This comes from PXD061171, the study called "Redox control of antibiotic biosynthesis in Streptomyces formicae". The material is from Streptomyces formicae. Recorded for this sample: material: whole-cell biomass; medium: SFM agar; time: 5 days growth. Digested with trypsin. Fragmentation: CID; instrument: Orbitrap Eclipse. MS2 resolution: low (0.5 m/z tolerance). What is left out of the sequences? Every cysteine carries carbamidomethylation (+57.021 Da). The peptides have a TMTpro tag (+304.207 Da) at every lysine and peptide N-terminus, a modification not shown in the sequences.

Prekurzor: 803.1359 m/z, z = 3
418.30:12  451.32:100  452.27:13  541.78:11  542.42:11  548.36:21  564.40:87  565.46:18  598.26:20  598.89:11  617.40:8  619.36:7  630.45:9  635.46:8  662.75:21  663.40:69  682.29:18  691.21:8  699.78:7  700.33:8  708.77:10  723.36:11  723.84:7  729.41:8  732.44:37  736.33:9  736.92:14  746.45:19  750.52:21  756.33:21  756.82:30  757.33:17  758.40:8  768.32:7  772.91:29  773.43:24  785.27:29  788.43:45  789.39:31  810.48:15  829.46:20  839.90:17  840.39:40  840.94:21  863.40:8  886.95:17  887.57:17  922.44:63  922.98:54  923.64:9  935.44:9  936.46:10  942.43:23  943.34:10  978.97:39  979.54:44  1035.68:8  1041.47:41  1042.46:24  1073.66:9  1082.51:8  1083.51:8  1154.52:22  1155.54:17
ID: LLVQESVQDEVLDALK
Probability correct: 0.99
Competing matches: none
PTMs: only the fixed ones; Calculated mass: 2406.3867 Da; Cleavages seen: 10 of 15; Neutral mass: 2406.386 Da; Order not shown by the fragments: L2-V3, Q4-E5, S6-V7, Q8-E10
Interpreted peaks: 451.32 y1, 564.40 y2, 922.44 b14++, 979.54 b15++, 772.91 b11++, 750.52 y4, 829.46 b12++, 565.46 y2 isotope, 886.95 b13++, 887.57 b5, 452.27 y1 isotope, 418.30 b1, 723.36 b10++, 630.45 b3, 1073.66 b7, 635.46 y3, 617.40 y3-H2O, 863.40 y5